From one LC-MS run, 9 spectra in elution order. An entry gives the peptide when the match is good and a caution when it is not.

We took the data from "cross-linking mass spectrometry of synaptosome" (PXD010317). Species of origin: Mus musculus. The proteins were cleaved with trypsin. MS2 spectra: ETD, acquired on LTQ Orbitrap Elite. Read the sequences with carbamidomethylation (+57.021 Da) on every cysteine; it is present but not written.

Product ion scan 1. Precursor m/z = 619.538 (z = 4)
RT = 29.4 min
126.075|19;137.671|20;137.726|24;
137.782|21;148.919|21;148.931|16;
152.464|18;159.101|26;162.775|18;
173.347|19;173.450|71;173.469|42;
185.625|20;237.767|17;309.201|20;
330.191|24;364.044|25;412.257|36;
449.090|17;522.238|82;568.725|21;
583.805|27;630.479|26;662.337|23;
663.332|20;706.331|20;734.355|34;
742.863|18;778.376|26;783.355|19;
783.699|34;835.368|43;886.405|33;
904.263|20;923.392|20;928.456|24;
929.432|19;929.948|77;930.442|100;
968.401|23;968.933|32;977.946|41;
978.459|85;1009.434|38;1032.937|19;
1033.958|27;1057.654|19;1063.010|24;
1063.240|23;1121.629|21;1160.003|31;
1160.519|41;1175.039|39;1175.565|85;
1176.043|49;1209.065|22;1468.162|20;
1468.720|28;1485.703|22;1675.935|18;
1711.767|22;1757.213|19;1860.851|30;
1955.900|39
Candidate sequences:
  [Gln->pyro-Glu]-QQQHSPESSSGSADVHSVSERPR 90%
Ion assignments: 159.101 (z1), 412.257 (z3), 522.238 (c4), 662.337 (z12 2+), 706.331 (c6), 734.355 (z14 2+), 783.355 (z22 3+), 835.368 (c7), 977.946 (z19 2+), 1009.434 (c9), 1032.937 (c20 2+), 1468.720 (z14+H), 1955.900 (z19+H)

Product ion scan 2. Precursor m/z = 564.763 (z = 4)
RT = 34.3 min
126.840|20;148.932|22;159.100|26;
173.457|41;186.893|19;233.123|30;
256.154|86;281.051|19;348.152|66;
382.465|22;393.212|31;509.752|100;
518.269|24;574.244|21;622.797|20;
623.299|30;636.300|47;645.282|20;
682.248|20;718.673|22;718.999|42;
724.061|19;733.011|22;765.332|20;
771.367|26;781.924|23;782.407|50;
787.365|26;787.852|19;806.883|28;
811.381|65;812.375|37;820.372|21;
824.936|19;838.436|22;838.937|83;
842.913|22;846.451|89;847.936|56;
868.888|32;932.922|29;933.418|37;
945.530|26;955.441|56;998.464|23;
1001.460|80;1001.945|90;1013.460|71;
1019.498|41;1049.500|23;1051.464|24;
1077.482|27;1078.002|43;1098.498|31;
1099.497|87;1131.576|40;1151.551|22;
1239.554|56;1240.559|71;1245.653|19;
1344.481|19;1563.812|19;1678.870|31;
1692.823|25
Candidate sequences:
  SAGDEPAAAEPEPRPEDAGHRP 99%
Ion assignments: 233.123 (c3), 256.154 (z2), 348.152 (c4), 393.212 (z3), 509.752 (z9 2+), 574.244 (c6), 622.797 (z11 2+), 623.299 (z11 2+ M+1), 636.300 (z6), 645.282 (c7), 765.332 (z7), 771.367 (z14 2+), 787.365 (c9), 806.883 (z15 2+), 811.381 (c16 2+), 868.888 (c17 2+), 932.922 (c19 2+), 933.418 (c19 2+ M+1), 955.441 (z18 2+), 1001.460 (c20 2+), 1013.460 (c11), 1019.498 (z9+H), 1131.576 (y10), 1239.554 (c13), 1240.559 (c13 M+1)

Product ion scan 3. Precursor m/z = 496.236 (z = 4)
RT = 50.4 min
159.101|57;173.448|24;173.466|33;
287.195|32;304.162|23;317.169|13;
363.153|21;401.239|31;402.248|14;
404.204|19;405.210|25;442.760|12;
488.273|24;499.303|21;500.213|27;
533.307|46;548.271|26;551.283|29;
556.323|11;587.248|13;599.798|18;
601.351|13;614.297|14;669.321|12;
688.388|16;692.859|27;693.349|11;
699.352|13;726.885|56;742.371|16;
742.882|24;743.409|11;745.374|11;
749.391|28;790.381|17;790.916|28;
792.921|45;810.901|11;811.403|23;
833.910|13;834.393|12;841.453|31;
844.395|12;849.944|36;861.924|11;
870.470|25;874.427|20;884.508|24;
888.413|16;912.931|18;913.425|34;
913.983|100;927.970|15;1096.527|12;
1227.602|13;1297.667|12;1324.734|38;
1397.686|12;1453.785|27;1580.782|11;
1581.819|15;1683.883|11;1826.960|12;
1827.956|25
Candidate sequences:
  EDTHSLTSLPESAGHSASR 99%
Ion assignments: 159.101 (z1), 317.169 (z3), 363.153 (c3), 404.204 (z4), 405.210 (z4+H), 500.213 (c4), 548.271 (z11 2+), 587.248 (c5), 614.297 (c11 2+), 669.321 (z7), 742.371 (z15 2+), 790.381 (c15 2+), 810.901 (z16 2+), 888.413 (c8), 912.931 (c18 2+), 913.425 (c18 2+ M+1), 1227.602 (c11)

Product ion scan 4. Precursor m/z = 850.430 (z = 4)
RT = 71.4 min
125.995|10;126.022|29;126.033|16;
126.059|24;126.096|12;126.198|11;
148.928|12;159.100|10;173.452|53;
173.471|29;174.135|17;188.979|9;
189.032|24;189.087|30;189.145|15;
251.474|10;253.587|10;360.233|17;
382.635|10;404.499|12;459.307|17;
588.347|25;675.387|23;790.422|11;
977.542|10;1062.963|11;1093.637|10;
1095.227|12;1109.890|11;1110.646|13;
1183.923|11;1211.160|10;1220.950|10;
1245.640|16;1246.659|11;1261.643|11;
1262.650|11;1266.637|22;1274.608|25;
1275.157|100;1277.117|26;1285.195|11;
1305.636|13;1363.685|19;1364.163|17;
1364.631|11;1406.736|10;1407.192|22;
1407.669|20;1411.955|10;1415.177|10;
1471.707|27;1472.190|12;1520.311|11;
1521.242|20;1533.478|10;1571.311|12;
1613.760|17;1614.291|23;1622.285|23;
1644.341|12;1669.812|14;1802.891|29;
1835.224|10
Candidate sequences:
  RSVVESDQEEPPGLEAAETPSAQPPQPLQRR 90%
Ion assignments: 159.100 (z1), 174.135 (c1), 360.233 (c3), 459.307 (c4), 588.347 (c5), 675.387 (c6), 1305.636 (z24 2+), 1613.760 (z30 2+), 1669.812 (c15)

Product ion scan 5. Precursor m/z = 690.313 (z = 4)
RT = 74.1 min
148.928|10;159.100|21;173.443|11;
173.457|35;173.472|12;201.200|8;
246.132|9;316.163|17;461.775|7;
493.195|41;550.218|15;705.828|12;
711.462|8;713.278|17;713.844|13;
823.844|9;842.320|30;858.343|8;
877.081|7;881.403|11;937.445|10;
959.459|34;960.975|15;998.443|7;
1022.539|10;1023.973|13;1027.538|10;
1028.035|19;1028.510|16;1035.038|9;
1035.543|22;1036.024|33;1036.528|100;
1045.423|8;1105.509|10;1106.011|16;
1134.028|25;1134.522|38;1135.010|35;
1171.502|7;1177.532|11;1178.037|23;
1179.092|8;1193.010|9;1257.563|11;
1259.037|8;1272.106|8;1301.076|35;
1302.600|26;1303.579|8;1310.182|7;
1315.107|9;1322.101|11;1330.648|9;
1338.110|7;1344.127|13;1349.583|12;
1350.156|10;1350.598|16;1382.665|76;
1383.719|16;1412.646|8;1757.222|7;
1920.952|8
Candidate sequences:
  DSQDAGGFGPEDRLVAEREYGSCSR 90%
Ion assignments: 159.100 (z1), 246.132 (z2), 493.195 (z4), 550.218 (z5), 705.828 (z12 2+), 713.278 (z6), 842.320 (z7), 858.343 (y7), 881.403 (c17 2+), 959.459 (c18 2+), 1023.973 (c19 2+), 1105.509 (c20 2+), 1106.011 (c20 2+ M+1), 1134.028 (c21 2+), 1134.522 (c21 2+ M+1), 1177.532 (c22 2+), 1178.037 (c22 2+ M+1), 1257.563 (c23 2+), 1301.076 (c24 2+), 1349.583 (c13), 1350.598 (c13 M+1)

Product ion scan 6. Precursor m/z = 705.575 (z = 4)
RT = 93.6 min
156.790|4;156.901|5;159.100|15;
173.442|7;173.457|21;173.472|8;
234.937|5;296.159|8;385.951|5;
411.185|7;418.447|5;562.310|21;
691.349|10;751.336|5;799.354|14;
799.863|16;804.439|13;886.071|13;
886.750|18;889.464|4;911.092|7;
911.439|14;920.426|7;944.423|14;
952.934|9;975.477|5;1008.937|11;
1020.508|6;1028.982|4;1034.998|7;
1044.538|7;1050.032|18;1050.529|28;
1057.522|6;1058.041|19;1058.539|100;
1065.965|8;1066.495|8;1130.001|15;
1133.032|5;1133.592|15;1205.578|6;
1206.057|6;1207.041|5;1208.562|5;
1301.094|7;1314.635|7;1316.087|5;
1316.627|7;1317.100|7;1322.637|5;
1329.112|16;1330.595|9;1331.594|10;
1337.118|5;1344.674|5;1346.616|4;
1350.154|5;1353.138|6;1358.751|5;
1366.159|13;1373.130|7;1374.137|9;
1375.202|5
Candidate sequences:
  FGPSRELESLCPVEAGPGTCTFDHR 90%
Ion assignments: 159.100 (z1), 296.159 (z2), 411.185 (z3), 562.310 (c5), 691.349 (c6), 804.439 (c7), 886.071 (z24 3+), 944.423 (z17 2+), 1008.937 (z18 2+), 1020.508 (c9), 1130.001 (z20 2+), 1133.592 (c10), 1205.578 (c22 2+), 1331.594 (c24 2+)

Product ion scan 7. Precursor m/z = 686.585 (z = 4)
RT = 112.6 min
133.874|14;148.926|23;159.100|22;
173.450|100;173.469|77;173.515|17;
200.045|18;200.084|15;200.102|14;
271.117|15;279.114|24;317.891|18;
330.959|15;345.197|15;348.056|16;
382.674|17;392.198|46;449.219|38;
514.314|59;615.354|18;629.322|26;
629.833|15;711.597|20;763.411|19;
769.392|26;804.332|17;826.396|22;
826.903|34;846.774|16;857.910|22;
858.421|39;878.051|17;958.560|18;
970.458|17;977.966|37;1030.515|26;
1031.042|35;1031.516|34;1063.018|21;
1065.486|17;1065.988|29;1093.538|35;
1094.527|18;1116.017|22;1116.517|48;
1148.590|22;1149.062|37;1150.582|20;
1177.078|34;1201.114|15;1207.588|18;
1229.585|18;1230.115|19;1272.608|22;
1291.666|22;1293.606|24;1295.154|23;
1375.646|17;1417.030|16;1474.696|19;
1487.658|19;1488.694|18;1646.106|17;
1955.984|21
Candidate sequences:
  TCIGLPFSAEDAAHVQDHYTLLER 90%
Ion assignments: 159.100 (z1), 279.114 (c2), 392.198 (c3), 449.219 (c4), 514.314 (z4), 615.354 (z5), 629.322 (z10 2+), 826.396 (z14 2+), 826.903 (z14 2+ M+1), 857.910 (c16 2+), 1030.515 (z8), 1031.516 (z8+H), 1065.486 (c19 2+), 1065.988 (c19 2+ M+1), 1093.538 (c10), 1116.017 (c20 2+), 1116.517 (c20 2+ M+1), 1177.078 (z21 2+), 1293.606 (c23 2+)

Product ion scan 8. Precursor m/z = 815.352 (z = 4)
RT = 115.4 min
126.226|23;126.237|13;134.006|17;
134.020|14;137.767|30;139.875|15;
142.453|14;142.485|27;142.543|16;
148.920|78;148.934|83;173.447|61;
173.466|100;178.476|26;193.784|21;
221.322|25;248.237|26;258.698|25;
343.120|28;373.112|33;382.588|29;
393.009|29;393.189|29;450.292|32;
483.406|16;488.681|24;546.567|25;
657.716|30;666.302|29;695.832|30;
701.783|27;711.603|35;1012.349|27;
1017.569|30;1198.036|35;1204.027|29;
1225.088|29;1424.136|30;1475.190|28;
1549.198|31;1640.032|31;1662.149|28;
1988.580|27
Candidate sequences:
  AELEEM[Oxidation]EEVHPSDEEEEETKAESFYQK 60%
Ion assignments: 393.189 (z6 2+), 1198.036 (z20 2+)

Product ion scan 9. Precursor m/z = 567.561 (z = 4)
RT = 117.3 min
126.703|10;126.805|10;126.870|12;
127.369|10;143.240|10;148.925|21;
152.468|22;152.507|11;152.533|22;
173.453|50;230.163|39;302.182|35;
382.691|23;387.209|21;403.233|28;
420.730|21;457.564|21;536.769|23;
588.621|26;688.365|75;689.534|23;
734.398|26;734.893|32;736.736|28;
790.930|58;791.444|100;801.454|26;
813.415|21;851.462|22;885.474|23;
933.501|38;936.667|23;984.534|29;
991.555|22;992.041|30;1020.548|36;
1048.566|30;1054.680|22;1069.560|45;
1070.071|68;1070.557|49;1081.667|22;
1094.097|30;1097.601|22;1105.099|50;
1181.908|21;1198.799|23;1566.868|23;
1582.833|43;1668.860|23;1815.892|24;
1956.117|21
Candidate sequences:
  AVNTAVDLIVAHFGTSRDPGVK 90%
Ion assignments: 230.163 (z2), 302.182 (c3), 403.233 (c4), 688.365 (c7), 734.398 (z14 2+), 734.893 (z14 2+ M+1), 790.930 (z15 2+), 801.454 (c8), 885.474 (c17 2+), 933.501 (z18 2+), 1069.560 (c21 2+)